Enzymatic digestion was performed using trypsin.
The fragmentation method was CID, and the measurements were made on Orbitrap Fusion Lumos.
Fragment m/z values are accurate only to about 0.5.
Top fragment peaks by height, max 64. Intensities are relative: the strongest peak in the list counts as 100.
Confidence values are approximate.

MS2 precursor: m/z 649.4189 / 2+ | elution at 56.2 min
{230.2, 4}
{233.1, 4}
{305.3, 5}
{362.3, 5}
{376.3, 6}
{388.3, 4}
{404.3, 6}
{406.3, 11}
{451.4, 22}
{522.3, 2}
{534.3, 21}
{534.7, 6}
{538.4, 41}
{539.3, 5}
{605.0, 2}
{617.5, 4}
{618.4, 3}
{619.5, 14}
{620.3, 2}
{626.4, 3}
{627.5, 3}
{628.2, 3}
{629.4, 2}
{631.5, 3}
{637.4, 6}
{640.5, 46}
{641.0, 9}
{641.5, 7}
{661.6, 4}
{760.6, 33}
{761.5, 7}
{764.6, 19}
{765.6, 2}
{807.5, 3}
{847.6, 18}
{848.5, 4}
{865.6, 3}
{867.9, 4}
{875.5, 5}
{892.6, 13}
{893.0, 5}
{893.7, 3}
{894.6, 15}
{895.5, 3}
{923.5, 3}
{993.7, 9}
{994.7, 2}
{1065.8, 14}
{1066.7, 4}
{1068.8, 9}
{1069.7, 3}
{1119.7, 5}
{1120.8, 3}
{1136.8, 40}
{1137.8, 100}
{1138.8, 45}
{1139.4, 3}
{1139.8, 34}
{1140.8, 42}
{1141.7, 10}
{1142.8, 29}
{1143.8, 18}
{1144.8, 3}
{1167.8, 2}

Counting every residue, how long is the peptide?
Residue count: 7.

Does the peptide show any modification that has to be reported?
Modified: yes (a TMTpro tag on the N-terminus and a TMTpro tag on K7).

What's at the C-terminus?
That is lysine (K).

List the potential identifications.
(+304.21)-VSGIVSK(+304.21), probability 98%

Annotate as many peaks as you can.
451.4: y1, 538.4: y2, 637.4: y3, 807.5: y5, 894.6: y6, 404.3: b1, 661.6: b4, 760.6: b5, 847.6: b6, 619.5: y3-H2O, 376.3: a1, 640.5: parent-H2O++, 539.3: y2 M+1, 761.5: b5 M+1, 848.5: b6 M+1, 895.5: y6 M+1

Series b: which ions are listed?
b1, b4, b5 and b6.

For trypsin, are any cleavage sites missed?
None present.

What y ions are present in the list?
y1, y2, y3, y5 and y6.